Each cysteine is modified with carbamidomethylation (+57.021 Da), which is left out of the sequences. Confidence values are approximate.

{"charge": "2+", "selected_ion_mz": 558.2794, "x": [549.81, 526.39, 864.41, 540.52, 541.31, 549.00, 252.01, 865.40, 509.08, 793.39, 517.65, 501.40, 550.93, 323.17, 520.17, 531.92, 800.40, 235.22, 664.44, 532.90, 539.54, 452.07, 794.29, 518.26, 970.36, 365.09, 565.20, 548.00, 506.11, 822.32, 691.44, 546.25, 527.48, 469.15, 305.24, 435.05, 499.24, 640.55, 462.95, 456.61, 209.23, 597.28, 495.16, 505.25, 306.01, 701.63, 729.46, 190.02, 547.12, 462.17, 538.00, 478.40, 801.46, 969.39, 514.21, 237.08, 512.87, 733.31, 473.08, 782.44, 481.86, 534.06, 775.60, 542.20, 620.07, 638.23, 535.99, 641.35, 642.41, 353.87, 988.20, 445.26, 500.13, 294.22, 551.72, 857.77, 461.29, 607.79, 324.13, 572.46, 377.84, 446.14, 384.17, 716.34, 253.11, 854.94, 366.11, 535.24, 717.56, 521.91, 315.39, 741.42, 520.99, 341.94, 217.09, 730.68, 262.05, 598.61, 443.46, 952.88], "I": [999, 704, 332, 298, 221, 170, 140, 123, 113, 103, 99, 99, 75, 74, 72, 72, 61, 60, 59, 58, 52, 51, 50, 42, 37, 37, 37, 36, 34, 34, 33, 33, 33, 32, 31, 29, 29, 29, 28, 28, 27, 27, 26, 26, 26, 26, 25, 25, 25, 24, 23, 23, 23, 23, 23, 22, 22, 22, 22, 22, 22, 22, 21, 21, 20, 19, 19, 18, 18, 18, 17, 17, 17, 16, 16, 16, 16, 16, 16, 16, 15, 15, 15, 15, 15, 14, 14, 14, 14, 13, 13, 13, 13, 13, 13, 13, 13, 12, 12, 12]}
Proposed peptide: NHAEVSLAM(ox)K (prob. 0.99)
Precursor error: +0.1 ppm | Matched intensity: 25% | Backbone bonds with an ion: 9 of 9 | Taxon: Ceratopteris richardii
Interpreted peaks:
y3: 365.09
y4: 478.40
y5: 565.20
y6: 664.44
y7: 793.39
y8: 864.41
y9^2: 501.40
b2: 252.01
b3: 323.17
b4: 452.07
b8: 822.32
b9: 969.39
b3-H2O: 305.24
b4-NH3: 435.05
b7-H2O: 733.31
parent-H2O^2: 549.00
y7 13C: 794.29
y8 13C: 865.40

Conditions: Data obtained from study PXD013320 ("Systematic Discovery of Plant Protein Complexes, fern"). The sample comes from Ceratopteris richardii. Sample conditions: run type: fraction series; material: frond extract; extract: native extract, size exclusion chromatography. Protease used: trypsin. Which instrument? Orbitrap Fusion. Fragment m/z values are accurate only to about 0.5.